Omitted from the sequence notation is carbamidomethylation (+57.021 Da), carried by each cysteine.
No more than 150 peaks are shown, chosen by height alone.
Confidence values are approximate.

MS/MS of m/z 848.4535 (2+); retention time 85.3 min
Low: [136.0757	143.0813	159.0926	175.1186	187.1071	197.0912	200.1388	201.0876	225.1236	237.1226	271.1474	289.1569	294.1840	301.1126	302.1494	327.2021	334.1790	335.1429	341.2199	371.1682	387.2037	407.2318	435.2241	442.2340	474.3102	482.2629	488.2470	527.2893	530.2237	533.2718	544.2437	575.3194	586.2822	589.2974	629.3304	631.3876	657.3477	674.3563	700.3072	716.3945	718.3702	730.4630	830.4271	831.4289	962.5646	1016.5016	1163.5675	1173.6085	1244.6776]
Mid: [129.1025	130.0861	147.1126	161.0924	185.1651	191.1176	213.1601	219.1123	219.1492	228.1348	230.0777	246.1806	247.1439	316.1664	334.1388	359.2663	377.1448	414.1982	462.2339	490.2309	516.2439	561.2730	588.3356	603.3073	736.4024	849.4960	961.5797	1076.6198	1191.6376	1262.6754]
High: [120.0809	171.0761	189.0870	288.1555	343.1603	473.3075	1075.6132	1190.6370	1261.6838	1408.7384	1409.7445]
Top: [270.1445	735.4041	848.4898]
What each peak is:
mz,ion
120.0809,F immonium
129.1025,y1-H2O
130.0861,y1-NH3
147.1126,y1
161.0924,a2
171.0761,b2-H2O
185.1651,internal-LV-CO
187.1071,internal-SV
189.0870,b2
191.1176,internal-FA-CO
200.1388,internal-NL-CO
213.1601,internal-LV
219.1123,internal-FA
219.1492,internal-VF-CO
228.1348,internal-NL
230.0777,internal-DN
246.1806,y2
247.1439,internal-VF
270.1445,b3-H2O
271.1474,b3-H2O M+1
288.1555,b3
289.1569,b3 M+1
301.1126,internal-ADN
316.1664,internal-SVF-H2O
327.2021,internal-NLV
334.1388,internal-FAD
334.1790,internal-SVF
335.1429,internal-FAD M+1
341.2199,internal-NLI
343.1603,internal-DNL
359.2663,y3
377.1448,internal-FDN
407.2318,a4
414.1982,internal-ADNL
435.2241,b4
473.3075,y4
474.3102,y4 M+1
488.2470,b5-H2O
490.2309,internal-IFDN
588.3356,y5
718.3702,y6-NH3
735.4041,y6
736.4024,y6 M+1
961.5797,y8
1075.6132,y9
1076.6198,y9 M+1
1173.6085,y10-NH3
1190.6370,y10
1191.6376,y10 M+1
1261.6838,y11
1408.7384,y12
1409.7445,y12 M+1
Potential peptides:
1) TSVFADNLIFDNLVK	secure, 99%
Mods: none; Cleavages seen: 12 of 14; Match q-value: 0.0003; Organism: Dreissena polymorpha; Stretches of unproven order: T1-S2

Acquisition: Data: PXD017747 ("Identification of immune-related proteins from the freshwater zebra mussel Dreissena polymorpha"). Source species: Dreissena polymorpha. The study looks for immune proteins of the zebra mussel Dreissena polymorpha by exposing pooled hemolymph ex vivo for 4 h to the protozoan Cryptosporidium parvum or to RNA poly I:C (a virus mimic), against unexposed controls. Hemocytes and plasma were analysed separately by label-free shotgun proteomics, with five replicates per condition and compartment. The proteins underwent trypsin digestion. Measurements were performed with Q Exactive HF as the instrument.